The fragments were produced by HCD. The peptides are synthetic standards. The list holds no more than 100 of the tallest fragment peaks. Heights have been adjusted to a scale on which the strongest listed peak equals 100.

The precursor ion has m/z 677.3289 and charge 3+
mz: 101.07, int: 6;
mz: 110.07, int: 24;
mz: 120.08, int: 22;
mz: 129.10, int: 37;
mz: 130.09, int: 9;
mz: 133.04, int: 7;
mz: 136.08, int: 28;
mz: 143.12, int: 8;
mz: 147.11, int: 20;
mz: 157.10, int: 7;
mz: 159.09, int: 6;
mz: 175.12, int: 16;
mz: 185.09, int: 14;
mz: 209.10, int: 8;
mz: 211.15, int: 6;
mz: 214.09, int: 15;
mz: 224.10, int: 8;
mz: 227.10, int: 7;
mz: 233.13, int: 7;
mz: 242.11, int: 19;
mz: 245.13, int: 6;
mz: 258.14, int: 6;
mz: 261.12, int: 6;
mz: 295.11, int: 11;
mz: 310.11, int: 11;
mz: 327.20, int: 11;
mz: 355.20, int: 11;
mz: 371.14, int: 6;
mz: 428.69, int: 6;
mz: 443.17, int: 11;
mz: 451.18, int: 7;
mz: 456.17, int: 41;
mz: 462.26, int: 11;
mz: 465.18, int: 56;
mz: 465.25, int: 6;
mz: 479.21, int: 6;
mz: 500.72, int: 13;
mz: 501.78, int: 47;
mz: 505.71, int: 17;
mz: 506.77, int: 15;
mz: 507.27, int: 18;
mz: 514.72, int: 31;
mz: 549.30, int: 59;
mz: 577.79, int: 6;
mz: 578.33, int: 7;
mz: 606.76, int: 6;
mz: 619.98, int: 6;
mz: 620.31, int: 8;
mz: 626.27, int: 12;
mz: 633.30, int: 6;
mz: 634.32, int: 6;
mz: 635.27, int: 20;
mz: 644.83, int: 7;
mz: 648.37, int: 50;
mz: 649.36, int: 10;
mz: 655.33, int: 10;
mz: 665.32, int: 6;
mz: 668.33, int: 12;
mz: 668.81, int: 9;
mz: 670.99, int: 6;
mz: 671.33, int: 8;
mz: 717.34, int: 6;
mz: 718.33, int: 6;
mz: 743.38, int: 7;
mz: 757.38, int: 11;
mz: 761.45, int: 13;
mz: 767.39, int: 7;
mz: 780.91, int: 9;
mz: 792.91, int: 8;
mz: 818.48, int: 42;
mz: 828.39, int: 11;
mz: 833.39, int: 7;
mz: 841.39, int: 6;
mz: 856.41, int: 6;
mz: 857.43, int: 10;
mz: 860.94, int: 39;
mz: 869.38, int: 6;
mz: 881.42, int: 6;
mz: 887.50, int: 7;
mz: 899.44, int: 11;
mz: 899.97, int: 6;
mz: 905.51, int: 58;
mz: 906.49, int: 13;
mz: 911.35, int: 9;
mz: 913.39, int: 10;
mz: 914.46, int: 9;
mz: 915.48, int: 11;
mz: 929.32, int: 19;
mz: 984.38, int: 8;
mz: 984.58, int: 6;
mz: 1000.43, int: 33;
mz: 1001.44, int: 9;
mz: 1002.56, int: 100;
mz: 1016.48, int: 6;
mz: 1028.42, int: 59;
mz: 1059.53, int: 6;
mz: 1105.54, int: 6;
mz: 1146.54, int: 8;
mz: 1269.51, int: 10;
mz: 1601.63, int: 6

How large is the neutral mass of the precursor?
2028.965 Da = 3 × (m/z − 1.00728).

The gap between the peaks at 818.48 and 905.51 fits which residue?
Measured gap 87.03 versus residue mass 87.03: a match to serine (S).

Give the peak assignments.
110.07 (imm. H), 133.04 (imm. C(cam)), 157.10 (int(PS-CO)), 175.12 (y1), 185.09 (int(PS)), 224.10 (int(PSG-H2O)), 242.11 (int(PSG)), 245.13 (y2-NH3), 258.14 (int(SGL)), 310.11 (b3), 371.14 (b6++), 456.17 (b8-H2O++), 462.26 (y4), 465.18 (b8++), 501.78 (y10++), 505.71 (b9-H2O++), 514.72 (b9++), 549.30 (y5), 606.76 (b11++), 619.98 (y17+++), 620.31 (y17+++ isotope), 626.27 (b12-H2O++), 635.27 (b12++), 648.37 (y6), 671.33 (precursor-H2O+++), 761.45 (y7), 780.91 (y15++), 818.48 (y8), 828.39 (b16++), 860.94 (y16++), 887.50 (y9-H2O), 905.51 (y9), 911.35 (b8-H2O), 1000.43 (a9), 1002.56 (y10), 1028.42 (b9), 1269.51 (b12)

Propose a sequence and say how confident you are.
1) DGHC[Carbamidomethyl]DRSTVPSGLVSSISR (confidence 99%)